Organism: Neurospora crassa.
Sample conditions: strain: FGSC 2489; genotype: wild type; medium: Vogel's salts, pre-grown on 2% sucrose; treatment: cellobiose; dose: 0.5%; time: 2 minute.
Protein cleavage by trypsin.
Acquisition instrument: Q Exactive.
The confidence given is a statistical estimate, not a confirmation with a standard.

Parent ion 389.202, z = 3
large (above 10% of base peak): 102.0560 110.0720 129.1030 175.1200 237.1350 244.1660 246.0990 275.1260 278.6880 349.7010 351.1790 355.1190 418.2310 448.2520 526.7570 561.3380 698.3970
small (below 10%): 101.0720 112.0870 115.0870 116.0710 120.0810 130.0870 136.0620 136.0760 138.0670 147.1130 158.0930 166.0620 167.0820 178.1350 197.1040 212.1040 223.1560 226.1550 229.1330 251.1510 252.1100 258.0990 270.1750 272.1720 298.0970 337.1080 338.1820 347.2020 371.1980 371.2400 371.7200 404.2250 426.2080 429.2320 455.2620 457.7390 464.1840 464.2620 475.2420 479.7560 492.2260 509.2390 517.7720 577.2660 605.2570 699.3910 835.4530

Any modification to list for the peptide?
Yes (carbamidomethylation on C3).

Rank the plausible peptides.
1. LGC[+57.0215]HHITTAR: 99%

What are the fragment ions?
110.07 (H immonium), 698.40 (y6), 561.34 (y5), 175.12 (y1), 448.25 (y4), 418.23 (y7²⁺), 349.70 (y6²⁺), 355.12 (int(GC[+57.0215]H)), 526.76 (y9²⁺), 275.13 (int(HH)), 112.09 (R-NH3 immonium), 223.16 (int(HI-CO)), 347.20 (y3), 298.10 (int(C[+57.0215]H)), 251.15 (int(HI)), 158.09 (y1-NH3), 835.45 (y7), 577.27 (a5), 605.26 (b5), 229.13 (y2-NH3)

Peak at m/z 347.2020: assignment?
The ion y3 gives the peak at m/z 347.2020; it corresponds to the last 3 residues (TAR), charge 1+.

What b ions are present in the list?
b5.

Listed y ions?
y1, y3, y4, y5, y6, y7 and y9.